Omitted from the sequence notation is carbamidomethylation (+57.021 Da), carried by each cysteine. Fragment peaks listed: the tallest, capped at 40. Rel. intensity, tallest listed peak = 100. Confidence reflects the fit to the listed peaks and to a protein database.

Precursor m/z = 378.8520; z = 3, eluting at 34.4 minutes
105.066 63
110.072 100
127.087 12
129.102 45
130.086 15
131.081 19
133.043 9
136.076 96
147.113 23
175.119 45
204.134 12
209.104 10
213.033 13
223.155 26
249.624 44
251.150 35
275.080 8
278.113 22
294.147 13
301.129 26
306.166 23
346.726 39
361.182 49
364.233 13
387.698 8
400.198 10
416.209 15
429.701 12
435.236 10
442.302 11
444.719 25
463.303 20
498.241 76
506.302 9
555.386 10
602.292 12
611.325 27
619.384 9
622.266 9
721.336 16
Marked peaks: y1 = 147.113 | y2 = 204.134 | y6 = 622.266 | y7 = 721.336 | y8 2+ = 429.701 | y1-H2O = 129.102 | y1-NH3 = 130.086 | int YHV = 400.198 | imm. H = 110.072 | imm. Y = 136.076
Possible identities: {"LYHVSDSEGK": "99%"}
Monoisotopic mass: 1133.5353 Da | Bond coverage: 5 of 9 | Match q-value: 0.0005 | Source protein: Villin-1 (Vil1, Q62468) | Position in protein: 255-264 | Taxon: Mus musculus

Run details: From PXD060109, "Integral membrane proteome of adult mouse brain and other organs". Sample species: Mus musculus. Protease: trypsin.